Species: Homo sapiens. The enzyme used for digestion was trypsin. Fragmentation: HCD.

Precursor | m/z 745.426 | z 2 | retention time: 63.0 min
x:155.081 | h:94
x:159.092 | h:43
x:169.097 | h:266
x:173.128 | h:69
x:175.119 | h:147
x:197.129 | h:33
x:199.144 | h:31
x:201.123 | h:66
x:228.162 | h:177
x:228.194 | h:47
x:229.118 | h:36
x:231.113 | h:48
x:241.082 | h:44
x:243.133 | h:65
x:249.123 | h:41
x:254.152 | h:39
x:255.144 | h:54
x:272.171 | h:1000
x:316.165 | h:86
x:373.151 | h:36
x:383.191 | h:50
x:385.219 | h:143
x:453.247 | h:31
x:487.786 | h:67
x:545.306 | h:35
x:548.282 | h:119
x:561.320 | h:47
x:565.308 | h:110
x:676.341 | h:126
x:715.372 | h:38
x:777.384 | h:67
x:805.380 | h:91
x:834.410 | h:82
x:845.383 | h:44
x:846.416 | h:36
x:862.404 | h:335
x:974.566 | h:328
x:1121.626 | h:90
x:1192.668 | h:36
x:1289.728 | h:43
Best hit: VTPAFPNLQYVLK
Confidence: leaning
Assigned peaks:
x:155.081 | h:94 | assignment:?
x:159.092 | h:43 | assignment:?
x:169.097 | h:266 | assignment:?
x:173.128 | h:69 | assignment:a2
x:175.119 | h:147 | assignment:?
x:197.129 | h:33 | assignment:?
x:199.144 | h:31 | assignment:?
x:201.123 | h:66 | assignment:b2
x:228.162 | h:177 | assignment:?
x:228.194 | h:47 | assignment:?
x:229.118 | h:36 | assignment:?
x:231.113 | h:48 | assignment:?
x:241.082 | h:44 | assignment:?
x:243.133 | h:65 | assignment:?
x:249.123 | h:41 | assignment:?
x:254.152 | h:39 | assignment:?
x:255.144 | h:54 | assignment:?
x:272.171 | h:1000 | assignment:?
x:316.165 | h:86 | assignment:?
x:373.151 | h:36 | assignment:?
x:383.191 | h:50 | assignment:?
x:385.219 | h:143 | assignment:?
x:453.247 | h:31 | assignment:?
x:487.786 | h:67 | assignment:y8 2+
x:545.306 | h:35 | assignment:?
x:548.282 | h:119 | assignment:?
x:561.320 | h:47 | assignment:y9 2+
x:565.308 | h:110 | assignment:?
x:676.341 | h:126 | assignment:?
x:715.372 | h:38 | assignment:?
x:777.384 | h:67 | assignment:?
x:805.380 | h:91 | assignment:?
x:834.410 | h:82 | assignment:?
x:845.383 | h:44 | assignment:?
x:846.416 | h:36 | assignment:?
x:862.404 | h:335 | assignment:?
x:974.566 | h:328 | assignment:y8
x:1121.626 | h:90 | assignment:y9
x:1192.668 | h:36 | assignment:y10
x:1289.728 | h:43 | assignment:y11